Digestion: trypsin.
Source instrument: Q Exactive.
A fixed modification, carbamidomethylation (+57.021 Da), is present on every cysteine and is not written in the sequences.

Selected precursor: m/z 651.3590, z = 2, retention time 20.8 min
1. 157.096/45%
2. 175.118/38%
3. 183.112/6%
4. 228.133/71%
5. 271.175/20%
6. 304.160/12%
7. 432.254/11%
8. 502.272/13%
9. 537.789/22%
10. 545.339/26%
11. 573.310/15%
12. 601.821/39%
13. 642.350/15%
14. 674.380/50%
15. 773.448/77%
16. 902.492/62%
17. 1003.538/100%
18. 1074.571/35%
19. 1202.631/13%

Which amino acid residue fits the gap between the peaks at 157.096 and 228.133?
The step is 71.037; alanine (A) has residue mass 71.037 and matches it.

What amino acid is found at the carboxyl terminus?
R = arginine.

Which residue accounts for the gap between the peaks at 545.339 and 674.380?
Observed 129.041, residue mass 129.043, matched to glutamate (E).

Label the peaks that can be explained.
{"b2": 157.096, "y1": 175.118, "b3": 228.133, "y2": 304.160, "y3": 432.254, "y8^2": 502.272, "y9^2": 537.789, "y4": 545.339, "y10^2": 573.310, "y11^2": 601.821, "parent-H2O^2": 642.350, "y5": 674.380, "y6": 773.448, "y7": 902.492, "y8": 1003.538, "y9": 1074.571, "y11": 1202.631}

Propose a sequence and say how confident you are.
VGAATEVELKER, 99%

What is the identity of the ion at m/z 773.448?
m/z 773.448 is identified as y6, representing the last 6 residues (VELKER), charge 1+.

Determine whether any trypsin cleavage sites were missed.
Yes, 1: after K10.

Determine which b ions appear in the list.
b2 and b3.

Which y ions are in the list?
y1, y2, y3, y4, y5, y6, y7, y8, y9, y10 and y11.